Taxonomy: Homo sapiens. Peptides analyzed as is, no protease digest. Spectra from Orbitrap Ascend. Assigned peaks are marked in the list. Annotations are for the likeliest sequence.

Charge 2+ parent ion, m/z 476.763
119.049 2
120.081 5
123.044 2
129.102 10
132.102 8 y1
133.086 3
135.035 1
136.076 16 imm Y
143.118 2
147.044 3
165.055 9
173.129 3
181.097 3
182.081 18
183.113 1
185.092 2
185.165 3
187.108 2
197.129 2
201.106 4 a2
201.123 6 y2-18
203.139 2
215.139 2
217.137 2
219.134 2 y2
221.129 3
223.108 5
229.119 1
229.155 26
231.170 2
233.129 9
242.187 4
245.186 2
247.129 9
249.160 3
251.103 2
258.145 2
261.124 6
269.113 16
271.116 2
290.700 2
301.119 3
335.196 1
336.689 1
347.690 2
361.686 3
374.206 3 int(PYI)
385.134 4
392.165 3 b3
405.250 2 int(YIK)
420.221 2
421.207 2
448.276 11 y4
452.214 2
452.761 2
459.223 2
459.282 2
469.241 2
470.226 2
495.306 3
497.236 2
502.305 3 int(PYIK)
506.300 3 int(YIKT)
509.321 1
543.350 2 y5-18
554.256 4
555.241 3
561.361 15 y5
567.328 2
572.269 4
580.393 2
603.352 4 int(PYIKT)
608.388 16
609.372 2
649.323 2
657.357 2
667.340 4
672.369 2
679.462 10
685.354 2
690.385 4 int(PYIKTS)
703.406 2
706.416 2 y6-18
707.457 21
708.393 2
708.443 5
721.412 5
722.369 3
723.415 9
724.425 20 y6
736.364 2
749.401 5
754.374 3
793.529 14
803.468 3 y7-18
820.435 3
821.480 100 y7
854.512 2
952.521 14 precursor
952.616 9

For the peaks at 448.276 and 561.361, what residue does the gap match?
The gap is 113.085, which matches leucine or isoleucine (L/I), residue mass 113.084.

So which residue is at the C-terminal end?
Leucine or isoleucine (L/I).

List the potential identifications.
  MPYIKTSL	0.99
Probably co-isolated: VPRAALVDL, charge 2, m/z 477.29; its peaks: 197.129 = b2; 247.129 = y2; 459.282 = y4; 495.306 = b5; 608.388 = b6; 707.457 = b7; 854.512 = y8